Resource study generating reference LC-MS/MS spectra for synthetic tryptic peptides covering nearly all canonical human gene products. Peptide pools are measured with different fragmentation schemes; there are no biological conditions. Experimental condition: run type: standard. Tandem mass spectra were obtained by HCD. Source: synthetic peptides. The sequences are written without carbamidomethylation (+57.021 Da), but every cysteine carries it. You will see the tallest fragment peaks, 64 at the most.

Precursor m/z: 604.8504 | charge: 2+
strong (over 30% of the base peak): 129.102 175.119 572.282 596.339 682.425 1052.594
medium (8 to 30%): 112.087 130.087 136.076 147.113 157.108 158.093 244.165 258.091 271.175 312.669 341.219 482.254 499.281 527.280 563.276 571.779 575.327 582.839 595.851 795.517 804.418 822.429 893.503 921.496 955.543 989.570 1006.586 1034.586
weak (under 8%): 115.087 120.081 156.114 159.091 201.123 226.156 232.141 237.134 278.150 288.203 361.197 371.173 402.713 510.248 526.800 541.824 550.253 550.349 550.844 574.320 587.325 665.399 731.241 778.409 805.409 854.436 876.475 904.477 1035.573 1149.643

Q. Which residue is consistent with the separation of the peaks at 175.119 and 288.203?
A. Subtraction gives 113.084, which matches the residue mass of leucine or isoleucine (L/I) (113.084).

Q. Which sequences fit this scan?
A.
- RPCLPPTVLR (confidence 99%)

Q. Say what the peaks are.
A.
- 596.339: precursor-NH3++
- 175.119: y1
- 682.425: y6
- 1052.594: y9
- 527.280: b4
- 1006.586: a9
- 595.851: precursor-H2O++
- 822.429: b7
- 921.496: b8
- 157.108: y1-H2O
- 893.503: a8
- 112.087: immonium R-NH3
- 271.175: y2-NH3
- 258.091: internal PC
- 499.281: a4
- 158.093: y1-NH3
- 804.418: b7-H2O
- 955.543: y8
- 312.669: b5++
- 795.517: y7
- 1034.586: b9
- 665.399: y6-NH3
- 805.409: b7-NH3
- 237.134: b2-NH3
- 1035.573: y9-NH3
- 904.477: b8-NH3
- 510.248: b4-NH3
- 201.123: internal TV
- 288.203: y2
- 402.713: b7-H2O++
- 361.197: b6++
- 526.800: y9++
- 371.173: internal PCL

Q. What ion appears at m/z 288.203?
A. mz=288.203; ion=y2; description=the last 2 residues (LR), charge 1+

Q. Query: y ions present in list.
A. y1, y2, y6, y7, y8 and y9.

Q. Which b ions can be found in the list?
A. b4, b5, b6, b7, b8 and b9.